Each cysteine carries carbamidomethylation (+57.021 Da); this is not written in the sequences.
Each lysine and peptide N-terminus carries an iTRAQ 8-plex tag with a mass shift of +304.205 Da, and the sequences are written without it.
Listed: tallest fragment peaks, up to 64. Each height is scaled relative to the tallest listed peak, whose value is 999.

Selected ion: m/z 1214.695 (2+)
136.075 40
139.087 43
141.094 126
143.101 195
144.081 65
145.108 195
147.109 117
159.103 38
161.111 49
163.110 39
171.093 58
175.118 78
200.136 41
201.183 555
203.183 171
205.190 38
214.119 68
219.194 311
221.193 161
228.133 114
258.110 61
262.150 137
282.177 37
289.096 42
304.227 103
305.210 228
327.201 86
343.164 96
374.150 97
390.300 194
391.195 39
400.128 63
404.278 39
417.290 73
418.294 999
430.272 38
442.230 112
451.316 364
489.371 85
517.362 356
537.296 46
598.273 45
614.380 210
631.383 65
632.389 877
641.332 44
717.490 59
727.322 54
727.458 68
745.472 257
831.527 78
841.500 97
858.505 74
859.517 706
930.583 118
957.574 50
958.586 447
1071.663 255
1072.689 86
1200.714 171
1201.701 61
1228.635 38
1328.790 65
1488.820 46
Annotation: {"451.316": "y1 +K", "614.380": "y2 +Y", "727.458": "y3 +L", "841.500": "y4 +N", "418.294": "b1 +L", "517.362": "b2 +V", "632.389": "b3 +D", "745.472": "b4 +L", "859.517": "b5 +N", "958.586": "b6 +V", "1071.663": "b7 +I", "1200.714": "b8 +E", "1328.790": "b9 +Q", "1488.820": "b10 +C", "390.300": "a1", "489.371": "a2", "930.583": "a6", "214.119": "internal NV", "228.133": "internal LN", "289.096": "internal QC", "327.201": "internal LNV", "374.150": "internal CVN", "391.195": "internal NLY", "442.230": "internal VDLN", "136.075": "imm Y", "305.210": "cleaved tag"}
Candidate sequences:
#1 LVDLNVIEQCVNLYK (prob. 0.99)
Modifications: only the fixed ones
Formula: C95[13C]14H182N26[15N]2O31S
Monoisotopic mass: 2427.3657 Da
Backbone bonds with an ion: 14 of 14
Protein match: Carbonic anhydrase (CA, Q945G8)
Protein positions: 203-217
Organism: Phaeodactylum tricornutum
Neutral mass: 2427.375 Da

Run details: The biological material was derived from Phaeodactylum tricornutum. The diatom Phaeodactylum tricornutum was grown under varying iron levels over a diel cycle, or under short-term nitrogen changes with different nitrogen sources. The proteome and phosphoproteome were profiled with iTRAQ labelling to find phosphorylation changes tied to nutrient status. Sample conditions: material: cells. Digestion enzyme: trypsin. Which instrument? LTQ Orbitrap Velos.